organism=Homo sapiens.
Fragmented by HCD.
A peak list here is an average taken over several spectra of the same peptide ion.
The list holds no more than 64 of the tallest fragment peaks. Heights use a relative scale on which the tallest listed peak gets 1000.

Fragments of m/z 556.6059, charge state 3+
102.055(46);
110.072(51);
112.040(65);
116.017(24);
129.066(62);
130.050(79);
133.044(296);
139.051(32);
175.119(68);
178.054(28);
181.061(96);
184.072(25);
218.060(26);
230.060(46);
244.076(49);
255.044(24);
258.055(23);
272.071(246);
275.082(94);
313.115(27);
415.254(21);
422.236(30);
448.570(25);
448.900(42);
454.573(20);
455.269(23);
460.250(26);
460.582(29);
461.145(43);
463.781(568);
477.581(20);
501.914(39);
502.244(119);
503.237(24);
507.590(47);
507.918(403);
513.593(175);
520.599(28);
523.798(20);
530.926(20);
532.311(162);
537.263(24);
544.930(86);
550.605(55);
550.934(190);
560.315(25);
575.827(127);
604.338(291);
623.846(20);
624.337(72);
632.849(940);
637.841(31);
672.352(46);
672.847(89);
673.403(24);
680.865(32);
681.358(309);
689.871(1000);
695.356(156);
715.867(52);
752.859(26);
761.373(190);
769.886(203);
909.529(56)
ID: (+42.01)-SC(+57.02)NGGSHPRINTLGR
Assignment confidence: firm
Explained intensity: 75%; Protein match: Desmoplakin (DSP, P15924); Protein positions: 2-16; Organism: Homo sapiens
Matched peaks:
175.119,y1
560.315,y5
673.403,y6
415.254,y7^2
463.781,y8^2
532.311,y9^2
575.827,y10^2
604.338,y11^2
632.849,y12^2
422.236,y12^3
689.871,y13^2
460.250,y13^3
769.886,y14^2
513.593,y14^3
130.050,b1
461.145,b4
909.529,y8-NH3
455.269,y8-NH3^2
523.798,y9-NH3^2
623.846,y12-H2O^2
624.337,y12-NH3^2
680.865,y13-H2O^2
681.358,y13-NH3^2
761.373,y14-NH3^2
272.071,b2-H2O
102.055,a1
550.605,parent-H2O^3
550.934,parent-NH3^3
275.082,int C(+57.02)N
110.072,immonium H
133.044,immonium C(cam)
460.582,y13^3 iso1